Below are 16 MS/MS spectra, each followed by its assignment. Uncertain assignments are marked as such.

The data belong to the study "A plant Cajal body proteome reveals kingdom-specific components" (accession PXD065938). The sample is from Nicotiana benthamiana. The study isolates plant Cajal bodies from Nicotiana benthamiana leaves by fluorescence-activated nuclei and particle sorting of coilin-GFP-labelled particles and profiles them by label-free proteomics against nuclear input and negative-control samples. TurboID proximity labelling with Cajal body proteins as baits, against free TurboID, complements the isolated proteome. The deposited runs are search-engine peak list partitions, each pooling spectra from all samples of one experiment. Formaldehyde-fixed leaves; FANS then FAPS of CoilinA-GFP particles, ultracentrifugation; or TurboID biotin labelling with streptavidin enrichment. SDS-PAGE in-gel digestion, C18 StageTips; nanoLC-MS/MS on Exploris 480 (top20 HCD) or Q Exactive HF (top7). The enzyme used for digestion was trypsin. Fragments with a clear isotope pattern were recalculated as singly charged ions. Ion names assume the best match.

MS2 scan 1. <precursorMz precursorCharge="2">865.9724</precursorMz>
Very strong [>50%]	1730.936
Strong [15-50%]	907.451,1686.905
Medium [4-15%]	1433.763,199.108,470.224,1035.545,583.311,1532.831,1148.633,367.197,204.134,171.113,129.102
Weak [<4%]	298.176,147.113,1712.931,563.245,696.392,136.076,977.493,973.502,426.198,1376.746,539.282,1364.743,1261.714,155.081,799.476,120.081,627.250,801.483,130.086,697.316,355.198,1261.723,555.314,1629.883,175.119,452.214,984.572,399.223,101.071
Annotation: 129.102 (y1-18), 130.086 (y1-17), 136.076 (imm. Y), 147.113 (y1), 171.113 (a2), 199.108 (b2), 204.134 (y2), 298.176 (b3), 355.198 (b4), 367.197 (y3), 399.223 (int GDLL), 452.214 (b5-18), 470.224 (b5), 555.314 (a6), 583.311 (b6), 696.392 (b7), 697.316 (y6), 907.451 (y8), 1035.545 (y9), 1148.633 (y10), 1261.714 (y11), 1364.743 (b13), 1376.746 (y12), 1433.763 (y13), 1532.831 (y14), 1730.936 (prec)
Matches: {"[Delta:H(2)C(2)]-TAVGDLLKPLNSEYGK": "80%"}

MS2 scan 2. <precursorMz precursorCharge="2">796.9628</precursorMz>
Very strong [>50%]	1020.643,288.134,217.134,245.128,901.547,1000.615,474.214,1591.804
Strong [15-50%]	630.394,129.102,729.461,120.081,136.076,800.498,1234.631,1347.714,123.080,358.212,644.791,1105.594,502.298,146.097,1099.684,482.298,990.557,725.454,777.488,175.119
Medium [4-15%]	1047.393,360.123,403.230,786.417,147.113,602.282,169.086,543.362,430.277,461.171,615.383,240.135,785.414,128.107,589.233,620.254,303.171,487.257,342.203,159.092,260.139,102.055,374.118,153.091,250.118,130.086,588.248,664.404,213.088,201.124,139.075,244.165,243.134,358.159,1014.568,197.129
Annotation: 120.081 (imm. F), 129.102 (y1-18), 130.086 (y1-17), 146.097 (a1), 147.113 (y1), 159.092 (imm. W), 244.165 (y2), 260.139 (a2), 288.134 (b2), 474.214 (b3), 482.298 (int PLSAL), 725.454 (y7), 1020.643 (y10)
Matches: {"[Delta:H(2)C(2)]-FNWVPVVPLSALPK": "40%"}

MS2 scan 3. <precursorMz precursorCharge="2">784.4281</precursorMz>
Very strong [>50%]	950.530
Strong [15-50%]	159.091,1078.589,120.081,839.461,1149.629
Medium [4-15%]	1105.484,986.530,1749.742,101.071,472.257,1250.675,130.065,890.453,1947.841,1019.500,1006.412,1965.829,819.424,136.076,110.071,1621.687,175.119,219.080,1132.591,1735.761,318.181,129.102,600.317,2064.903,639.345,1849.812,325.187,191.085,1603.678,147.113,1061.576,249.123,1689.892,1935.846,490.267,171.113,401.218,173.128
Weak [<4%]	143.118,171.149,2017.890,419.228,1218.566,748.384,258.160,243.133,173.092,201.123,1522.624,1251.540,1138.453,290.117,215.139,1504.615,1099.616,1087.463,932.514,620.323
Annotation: 101.071 (imm. Q), 120.081 (imm. F), 136.076 (imm. Y), 143.118 (a2), 171.113 (b2), 173.092 (int TA), 173.128 (int LS-28), 175.119 (y1), 201.123 (int LS), 215.139 (int TL), 249.123 (int FT), 318.181 (b3), 401.218 (b4-18), 419.228 (b4), 472.257 (b5-18), 490.267 (b5), 600.317 (b6-18), 639.345 (y5), 932.514 (y8-18), 950.530 (y8), 1078.589 (y9), 1132.591 (y10-17), 1149.629 (y10), 1250.675 (y11)
Matches: {"GLFTAQPTLSTLYR": "99%"}
Molecular formula: C72H114N18O21 | Matched intensity: 51% | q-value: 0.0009

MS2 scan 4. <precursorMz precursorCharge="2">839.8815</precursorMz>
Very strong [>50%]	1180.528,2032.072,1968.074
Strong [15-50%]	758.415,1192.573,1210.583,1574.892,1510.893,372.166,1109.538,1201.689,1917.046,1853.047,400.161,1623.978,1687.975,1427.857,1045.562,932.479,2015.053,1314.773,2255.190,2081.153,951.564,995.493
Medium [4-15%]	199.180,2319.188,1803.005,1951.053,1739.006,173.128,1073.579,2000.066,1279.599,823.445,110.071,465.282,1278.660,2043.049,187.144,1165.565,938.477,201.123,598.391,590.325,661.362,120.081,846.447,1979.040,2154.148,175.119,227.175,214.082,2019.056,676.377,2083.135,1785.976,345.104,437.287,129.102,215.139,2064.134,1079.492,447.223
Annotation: 120.081 (imm. F), 175.119 (y1), 214.082 (b2), 372.166 (a3), 400.161 (b3), 1180.528 (y9), 1279.599 (y10)
Matches: {"[Acetyl]-NGWVPC[Carbamidomethyl]LEFETER": "30%"}

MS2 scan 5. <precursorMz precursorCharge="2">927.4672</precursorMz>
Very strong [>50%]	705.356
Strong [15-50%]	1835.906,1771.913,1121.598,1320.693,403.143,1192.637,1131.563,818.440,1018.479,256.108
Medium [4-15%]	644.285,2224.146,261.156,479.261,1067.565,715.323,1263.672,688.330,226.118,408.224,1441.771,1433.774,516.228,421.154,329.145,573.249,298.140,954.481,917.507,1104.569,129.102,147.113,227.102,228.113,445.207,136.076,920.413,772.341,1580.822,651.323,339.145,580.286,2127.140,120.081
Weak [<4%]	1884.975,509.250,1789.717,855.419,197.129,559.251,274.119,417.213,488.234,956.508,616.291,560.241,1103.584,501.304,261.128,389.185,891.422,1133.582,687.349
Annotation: 120.081 (imm. F), 129.102 (y1-18), 147.113 (y1), 227.102 (int PE), 256.108 (b2-18), 261.128 (int M[Oxidation]L), 261.156 (y2), 274.119 (b2), 298.140 (int PEA), 389.185 (int AM[Oxidation]LG), 403.143 (b3-18), 408.224 (y3), 421.154 (b3), 445.207 (int PEAF), 479.261 (y4), 516.228 (b4-18), 559.251 (int PEAFN), 573.249 (b5-18), 644.285 (b6-18), 687.349 (y6-18), 688.330 (y6-17), 705.356 (y6), 715.323 (b7-18), 772.341 (b8-18), 818.440 (y7), 917.507 (y8), 1018.479 (b10-18), 1103.584 (y10-18), 1104.569 (y10-17), 1121.598 (y10), 1131.563 (b11-18), 1192.637 (y11), 1263.672 (y12), 1320.693 (y13), 1433.774 (y14), 1580.822 (y15)
Matches: {"W[Oxidation]AM[Oxidation]LGAAGFVIPEAFNK": "70%"}

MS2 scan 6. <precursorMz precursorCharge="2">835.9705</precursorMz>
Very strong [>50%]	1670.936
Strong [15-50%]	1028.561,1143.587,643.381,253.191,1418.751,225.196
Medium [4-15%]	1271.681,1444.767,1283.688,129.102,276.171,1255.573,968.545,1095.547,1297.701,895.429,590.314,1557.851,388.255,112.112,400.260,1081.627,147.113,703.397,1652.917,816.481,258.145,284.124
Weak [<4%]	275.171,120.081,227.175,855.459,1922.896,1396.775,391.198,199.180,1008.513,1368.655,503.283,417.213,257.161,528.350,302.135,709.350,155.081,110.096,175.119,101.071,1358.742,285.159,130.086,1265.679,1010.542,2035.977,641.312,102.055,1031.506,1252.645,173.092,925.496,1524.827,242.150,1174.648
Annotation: 101.071 (imm. Q), 112.112 (a1), 120.081 (imm. F), 129.102 (y1-18), 130.086 (y1-17), 147.113 (y1), 199.180 (int IL-28), 225.196 (a2), 227.175 (int IL), 242.150 (int LQ), 253.191 (b2), 257.161 (y2-18), 258.145 (y2-17), 275.171 (y2), 276.171 (int FK), 388.255 (y3), 391.198 (int FKD), 400.260 (b3), 503.283 (y4), 528.350 (b4), 590.314 (y5), 641.312 (int PDILSD), 643.381 (b5), 703.397 (y6), 816.481 (y7), 855.459 (b7), 968.545 (b8), 1010.542 (y9-18), 1028.561 (y9), 1081.627 (b9), 1143.587 (y10), 1265.679 (b11-18), 1271.681 (y11), 1283.688 (b11), 1396.775 (b12), 1418.751 (y12), 1524.827 (b13), 1670.936 (prec)
Matches: {"[Delta:H(2)C(2)]-LLFKDPDILSDLQK": "45%"}

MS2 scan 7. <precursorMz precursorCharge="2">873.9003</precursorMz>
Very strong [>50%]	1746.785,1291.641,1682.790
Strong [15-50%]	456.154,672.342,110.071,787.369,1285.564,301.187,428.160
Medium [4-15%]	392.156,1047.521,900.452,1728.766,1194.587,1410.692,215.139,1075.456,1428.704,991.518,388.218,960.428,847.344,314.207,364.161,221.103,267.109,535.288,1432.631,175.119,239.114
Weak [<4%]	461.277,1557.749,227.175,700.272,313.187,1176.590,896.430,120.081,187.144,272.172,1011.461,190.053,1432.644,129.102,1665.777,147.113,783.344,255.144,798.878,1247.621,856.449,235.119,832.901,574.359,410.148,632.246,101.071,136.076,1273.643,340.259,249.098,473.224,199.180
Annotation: no ion series assigned
Matches: unidentified

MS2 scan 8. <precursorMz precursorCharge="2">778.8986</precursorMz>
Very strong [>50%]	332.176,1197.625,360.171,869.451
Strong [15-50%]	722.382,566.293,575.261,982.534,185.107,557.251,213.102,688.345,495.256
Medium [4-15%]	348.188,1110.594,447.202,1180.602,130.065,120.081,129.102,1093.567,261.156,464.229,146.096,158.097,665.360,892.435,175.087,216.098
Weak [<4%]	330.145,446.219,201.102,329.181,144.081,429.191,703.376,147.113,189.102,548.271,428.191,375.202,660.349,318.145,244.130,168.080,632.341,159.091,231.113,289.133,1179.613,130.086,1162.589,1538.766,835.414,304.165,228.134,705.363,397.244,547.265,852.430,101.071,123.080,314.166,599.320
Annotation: 101.071 (imm. Q), 120.081 (imm. F), 129.102 (y1-18), 130.086 (y1-17), 146.096 (a1), 147.113 (y1), 159.091 (imm. W), 216.098 (int SQ), 228.134 (int GVA), 244.130 (y2-17), 261.156 (y2), 304.165 (int FGV), 329.181 (int SQI), 332.176 (a2), 348.188 (y3), 360.171 (b2), 375.202 (int FGVA), 429.191 (b3-18), 447.202 (b3), 495.256 (y4), 547.265 (a4), 557.251 (b4-18), 566.293 (y5), 575.261 (b4), 599.320 (y11(2+)), 660.349 (a5), 665.360 (y6), 688.345 (b5), 705.363 (y7-17), 722.382 (y7), 835.414 (b6), 852.430 (y8-17), 869.451 (y8), 892.435 (b7), 982.534 (y9), 1093.567 (y10-17), 1110.594 (y10), 1179.613 (y11-18), 1180.602 (y11-17), 1197.625 (y11)
Matches: {"[Delta:H(2)C(2)]-FWSQIFGVAFSNK": "65%"}

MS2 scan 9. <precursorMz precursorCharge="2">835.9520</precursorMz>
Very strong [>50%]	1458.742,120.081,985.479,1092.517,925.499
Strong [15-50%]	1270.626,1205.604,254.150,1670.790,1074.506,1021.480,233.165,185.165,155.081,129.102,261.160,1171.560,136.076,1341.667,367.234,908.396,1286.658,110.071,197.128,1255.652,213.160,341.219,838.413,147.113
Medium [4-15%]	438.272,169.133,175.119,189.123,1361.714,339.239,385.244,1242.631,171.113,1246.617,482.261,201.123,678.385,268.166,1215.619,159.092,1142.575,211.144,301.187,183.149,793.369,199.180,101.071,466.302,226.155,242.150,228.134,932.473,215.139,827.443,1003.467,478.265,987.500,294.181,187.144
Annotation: 171.113 (y2-18), 185.165 (a2), 189.123 (y2), 213.160 (b2), 254.150 (int PGV), 268.166 (int LPG), 339.239 (a4), 341.219 (int GVIA), 367.234 (b4), 385.244 (y4), 438.272 (int PGVIA), 466.302 (b5), 793.369 (y8), 827.443 (prec-17(2+)), 908.396 (y9), 1003.467 (y10-18), 1021.480 (y10), 1074.506 (y11-18), 1092.517 (y11), 1205.604 (y12), 1215.619 (b12), 1286.658 (b13), 1458.742 (y15)
Matches: {"VLPGVIALDEADAPVAV and a sodium ion in place of a proton (+21.982 Da), position not fixed by the fragments": "90%"}

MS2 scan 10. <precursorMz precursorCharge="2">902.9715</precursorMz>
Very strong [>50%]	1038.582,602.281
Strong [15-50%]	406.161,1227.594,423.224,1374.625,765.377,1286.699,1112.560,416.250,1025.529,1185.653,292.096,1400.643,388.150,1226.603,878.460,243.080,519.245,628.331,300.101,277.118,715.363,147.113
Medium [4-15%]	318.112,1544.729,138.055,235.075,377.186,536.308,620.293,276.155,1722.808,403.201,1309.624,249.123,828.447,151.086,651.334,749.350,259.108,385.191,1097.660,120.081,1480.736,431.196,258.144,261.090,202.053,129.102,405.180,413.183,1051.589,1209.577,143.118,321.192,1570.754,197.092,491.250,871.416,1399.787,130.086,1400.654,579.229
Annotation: 120.081 (imm. F), 129.102 (y1-18), 130.086 (y1-17), 147.113 (y1), 249.123 (a2), 259.108 (b2-18), 277.118 (b2), 388.150 (b3-18), 406.161 (b3), 416.250 (y4), 491.250 (a4), 519.245 (b4), 602.281 (b5-18), 620.293 (b5), 628.331 (y6), 715.363 (y7), 749.350 (b6-18), 828.447 (y8), 1038.582 (y10), 1185.653 (y11), 1286.699 (y12), 1399.787 (y13)
Matches: {"[Delta:H(2)C(2)]-YSEITFPILSPDPATK": "85%"}
Matched intensity: 45% | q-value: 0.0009

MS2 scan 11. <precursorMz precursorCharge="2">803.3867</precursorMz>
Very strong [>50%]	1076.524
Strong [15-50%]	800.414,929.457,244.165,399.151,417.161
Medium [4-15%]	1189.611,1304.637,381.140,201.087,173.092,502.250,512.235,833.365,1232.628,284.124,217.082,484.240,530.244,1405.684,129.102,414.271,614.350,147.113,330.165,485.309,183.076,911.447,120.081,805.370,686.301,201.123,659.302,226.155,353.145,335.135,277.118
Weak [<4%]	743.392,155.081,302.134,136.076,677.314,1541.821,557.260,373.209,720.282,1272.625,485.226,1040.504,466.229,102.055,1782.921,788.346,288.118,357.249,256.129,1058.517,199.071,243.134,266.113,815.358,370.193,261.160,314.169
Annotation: 102.055 (a1), 120.081 (imm. F), 129.102 (y1-18), 147.113 (y1), 173.092 (a2), 183.076 (b2-18), 199.071 (int TD-18), 201.087 (b2), 217.082 (int TD), 226.155 (y2-18), 244.165 (y2), 261.160 (int IF), 277.118 (int FE), 284.124 (b3-18), 288.118 (int ATD), 302.134 (b3), 330.165 (int TDI), 357.249 (y3), 399.151 (b4-18), 414.271 (y4), 417.161 (b4), 485.309 (y5), 502.250 (a5), 512.235 (b5-18), 530.244 (b5), 614.350 (y6), 659.302 (b6-18), 677.314 (b6), 743.392 (y7), 788.346 (b7-18), 800.414 (y8), 911.447 (y9-18), 929.457 (y9), 1058.517 (y10-18), 1076.524 (y10), 1189.611 (y11), 1304.637 (y12), 1405.684 (y13)
Matches: {"EATDIFEGEEAGLPK": "75%"}

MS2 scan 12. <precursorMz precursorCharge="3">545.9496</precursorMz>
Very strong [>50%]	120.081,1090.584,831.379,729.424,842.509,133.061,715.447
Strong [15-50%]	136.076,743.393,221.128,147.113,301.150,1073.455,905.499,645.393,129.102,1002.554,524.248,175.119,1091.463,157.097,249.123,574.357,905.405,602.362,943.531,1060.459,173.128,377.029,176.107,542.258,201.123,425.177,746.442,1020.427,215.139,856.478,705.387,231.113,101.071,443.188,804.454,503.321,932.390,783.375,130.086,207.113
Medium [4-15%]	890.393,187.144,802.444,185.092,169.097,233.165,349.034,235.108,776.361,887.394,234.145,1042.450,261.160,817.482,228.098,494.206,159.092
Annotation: 129.102 (y1-18), 130.086 (y1-17), 136.076 (imm. Y), 147.113 (y1), 215.139 (y4-17(2+)), 228.098 (b2), 234.145 (y2), 301.150 (int TAAG), 425.177 (b4-18), 443.188 (b4), 503.321 (y5), 524.248 (b5-18), 542.258 (b5), 574.357 (y6), 645.393 (y7), 746.442 (y8), 817.482 (y9), 890.393 (b8)
Matches: {"[Delta:H(2)C(2)]-SNNTVYNATAAGIVSK": "85%"}
Matched intensity: 25% | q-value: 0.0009

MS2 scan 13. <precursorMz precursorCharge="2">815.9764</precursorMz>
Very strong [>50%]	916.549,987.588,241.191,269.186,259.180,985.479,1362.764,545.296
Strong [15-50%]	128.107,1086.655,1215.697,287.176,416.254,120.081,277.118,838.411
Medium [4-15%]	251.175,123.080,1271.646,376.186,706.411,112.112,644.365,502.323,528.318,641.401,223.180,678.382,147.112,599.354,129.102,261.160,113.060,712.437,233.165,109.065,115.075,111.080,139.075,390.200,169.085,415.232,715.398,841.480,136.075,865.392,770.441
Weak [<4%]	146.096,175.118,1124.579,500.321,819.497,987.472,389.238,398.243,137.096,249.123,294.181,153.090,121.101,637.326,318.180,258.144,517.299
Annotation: 120.081 (imm. F), 128.107 (a1), 129.102 (y1-18), 147.112 (y1), 233.165 (int LF-28), 241.191 (a2), 249.123 (int FE-28), 251.175 (b2-18), 258.144 (y2-18), 261.160 (int LF), 269.186 (b2), 277.118 (int FE), 318.180 (int LGF), 376.186 (int FEV), 389.238 (y3), 390.200 (int LFE), 398.243 (b3-18), 415.232 (int PLGF), 416.254 (b3), 502.323 (y4), 517.299 (a4), 528.318 (int PLGFL), 545.296 (b4), 641.401 (int PLGFLI), 644.365 (b5), 706.411 (y6), 715.398 (b6), 819.497 (y7), 916.549 (y8), 987.588 (y9), 1086.655 (y10), 1215.697 (y11), 1362.764 (y12)
Matches: {"[Acetyl]-LLFEVAPLGFLIEK": "75%"}

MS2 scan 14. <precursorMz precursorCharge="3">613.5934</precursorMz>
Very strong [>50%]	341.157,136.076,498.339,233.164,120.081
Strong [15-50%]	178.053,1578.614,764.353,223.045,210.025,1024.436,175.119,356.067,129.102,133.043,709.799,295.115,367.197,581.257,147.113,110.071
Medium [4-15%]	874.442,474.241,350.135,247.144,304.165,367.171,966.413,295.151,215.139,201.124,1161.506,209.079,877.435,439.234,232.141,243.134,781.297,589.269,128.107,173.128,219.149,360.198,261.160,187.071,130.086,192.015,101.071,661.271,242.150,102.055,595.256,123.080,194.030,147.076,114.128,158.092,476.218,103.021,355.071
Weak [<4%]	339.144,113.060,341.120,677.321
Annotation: 101.071 (imm. Q), 110.071 (imm. H), 120.081 (imm. F), 133.043 (imm. C(cam)), 136.076 (imm. Y), 158.092 (y1-17), 175.119 (y1), 232.141 (y2), 233.164 (a2), 261.160 (b2), 360.198 (y3), 474.241 (y4), 581.257 (y10(2+)), 589.269 (y5), 661.271 (y11(2+)), 709.799 (y12(2+)), 781.297 (y13-17(2+)), 1024.436 (y9), 1161.506 (y10), 1578.614 (y13)
Matches: {"FIC[Carbamidomethyl]PC[Carbamidomethyl]HGSQYN[Deamidated]NQGR": "95%"}
Molecular formula: C76H111N25O25S2 | Matched intensity: 40% | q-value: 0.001

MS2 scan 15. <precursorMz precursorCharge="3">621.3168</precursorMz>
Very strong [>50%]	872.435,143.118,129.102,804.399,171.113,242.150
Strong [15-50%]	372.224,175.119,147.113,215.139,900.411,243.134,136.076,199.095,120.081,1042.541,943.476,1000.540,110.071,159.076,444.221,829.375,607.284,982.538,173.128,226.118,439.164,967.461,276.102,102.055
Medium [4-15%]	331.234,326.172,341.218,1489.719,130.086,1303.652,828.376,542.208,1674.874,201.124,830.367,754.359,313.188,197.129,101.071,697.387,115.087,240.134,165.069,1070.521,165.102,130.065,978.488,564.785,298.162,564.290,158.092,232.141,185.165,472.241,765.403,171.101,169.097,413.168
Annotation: 101.071 (imm. Q), 102.055 (imm. E), 110.071 (imm. H), 129.102 (y1-18), 130.086 (y1-17), 147.113 (y1), 159.076 (a2), 372.224 (y3), 697.387 (y6), 1489.719 (b13), 1674.874 (y14)
Matches: {"DAPNHLHHLEPLDPQK via the M+1 peak": "50%"}

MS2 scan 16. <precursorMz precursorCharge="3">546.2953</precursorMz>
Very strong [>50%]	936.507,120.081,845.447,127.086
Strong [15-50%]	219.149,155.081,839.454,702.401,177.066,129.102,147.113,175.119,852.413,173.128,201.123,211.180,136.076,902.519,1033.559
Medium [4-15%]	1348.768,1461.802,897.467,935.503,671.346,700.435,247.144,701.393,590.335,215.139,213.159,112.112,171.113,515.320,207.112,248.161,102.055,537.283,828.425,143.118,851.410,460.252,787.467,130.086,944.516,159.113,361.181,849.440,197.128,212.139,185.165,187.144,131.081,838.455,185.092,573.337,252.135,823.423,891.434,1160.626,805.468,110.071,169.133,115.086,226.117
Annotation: 102.055 (imm. E), 120.081 (imm. F), 129.102 (y1-18), 130.086 (y1-17), 147.113 (y1), 201.123 (y4-17(2+)), 207.112 (a2), 248.161 (y2), 515.320 (y5), 700.435 (y7), 787.467 (y8), 1160.626 (y12)
Matches: {"FSIETSNASGKPGITK": "80%"}